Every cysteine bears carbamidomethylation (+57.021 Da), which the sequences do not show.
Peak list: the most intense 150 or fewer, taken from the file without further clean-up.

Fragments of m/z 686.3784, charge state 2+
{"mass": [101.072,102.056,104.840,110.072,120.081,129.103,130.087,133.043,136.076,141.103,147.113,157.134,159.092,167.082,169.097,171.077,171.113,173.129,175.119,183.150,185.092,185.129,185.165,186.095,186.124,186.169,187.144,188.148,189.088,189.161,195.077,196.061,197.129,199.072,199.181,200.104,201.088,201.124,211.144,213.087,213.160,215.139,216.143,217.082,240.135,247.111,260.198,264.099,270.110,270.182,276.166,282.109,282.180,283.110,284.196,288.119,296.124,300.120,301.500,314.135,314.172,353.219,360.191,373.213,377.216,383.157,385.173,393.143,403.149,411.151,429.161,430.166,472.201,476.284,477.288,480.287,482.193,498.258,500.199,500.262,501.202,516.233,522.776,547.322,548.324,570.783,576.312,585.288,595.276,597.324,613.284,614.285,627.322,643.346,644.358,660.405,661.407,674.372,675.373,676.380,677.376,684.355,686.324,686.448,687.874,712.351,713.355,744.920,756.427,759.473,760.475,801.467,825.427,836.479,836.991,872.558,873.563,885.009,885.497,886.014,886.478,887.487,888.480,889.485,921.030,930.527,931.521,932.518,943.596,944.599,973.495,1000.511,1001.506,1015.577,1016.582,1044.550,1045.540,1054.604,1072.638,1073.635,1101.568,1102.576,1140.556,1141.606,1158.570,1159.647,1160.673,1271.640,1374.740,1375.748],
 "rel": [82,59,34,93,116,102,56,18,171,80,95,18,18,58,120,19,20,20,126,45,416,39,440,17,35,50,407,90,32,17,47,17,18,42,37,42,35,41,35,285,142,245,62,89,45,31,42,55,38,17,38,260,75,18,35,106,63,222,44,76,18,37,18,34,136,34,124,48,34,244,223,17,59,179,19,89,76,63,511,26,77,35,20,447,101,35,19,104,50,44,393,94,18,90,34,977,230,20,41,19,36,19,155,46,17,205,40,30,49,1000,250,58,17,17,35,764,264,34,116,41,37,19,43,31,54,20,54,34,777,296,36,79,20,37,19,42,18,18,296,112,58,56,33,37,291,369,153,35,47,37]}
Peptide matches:
1) DPSEALVIAVTTR (0.99)
PTMs: none; Monoisotopic mass: 1370.7405 Da; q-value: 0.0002; Taxon: Gallus gallus; Order not shown by the fragments: D1-P2
Marked peaks: 102.056: Imm-E, 157.134: internal AL-CO, 171.113: internal AV, 173.129: internal VT-CO, 175.119: y1, 185.092: a2, 185.129: internal AL, 186.095: a2+i, 189.088: internal SE-CO, 195.077: b2-H2O, 199.072: internal SE-H2O, 201.088: internal EA, 201.124: internal VT, 213.087: b2, 217.082: internal SE, 270.110: internal SEA-H2O, 276.166: y2, 282.109: b3-H2O, 283.110: b3-H2O+i, 284.196: internal ALV, 288.119: internal SEA, 296.124: internal PSE-H2O, 300.120: b3, 314.135: internal PSE, 314.172: internal EAL, 360.191: y3-NH3, 377.216: y3, 385.173: internal PSEA, 411.151: b4-H2O, 429.161: b4, 430.166: b4+i, 472.201: a5, 476.284: y4, 477.288: y4+i, 482.193: b5-H2O, 498.258: internal PSEAL, 500.199: b5, 501.202: b5+i, 547.322: y5, 548.324: y5+i, 585.288: a6, 595.276: b6-H2O, 597.324: internal PSEALV, 613.284: b6, 614.285: b6+i, 660.405: y6, 661.407: y6+i, 677.376: parent-H2O(2+), 684.355: a7, 712.351: b7, 713.355: b7+i, 759.473: y7, 760.475: y7+i, 872.558: y8, 873.563: y8+i, 943.596: y9, 944.599: y9+i, 1072.638: y10, 1073.635: y10+i
Probable co-eluting peptide: VLGTDELYGYLK, 2+, precursor 685.86. Ions: 147.113: y1, 213.160: b2, 260.198: y2, 270.182: b3, 643.346: y5, 756.427: y6, 1158.570: y10

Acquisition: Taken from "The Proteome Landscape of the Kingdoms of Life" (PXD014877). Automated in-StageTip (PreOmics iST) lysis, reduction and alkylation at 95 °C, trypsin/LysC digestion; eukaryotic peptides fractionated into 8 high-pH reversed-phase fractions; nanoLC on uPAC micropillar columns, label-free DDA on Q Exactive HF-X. Sample conditions: organism: Gallus gallus; fraction: high-pH fraction 7. Digested with trypsin. MS/MS fragmentation: HCD.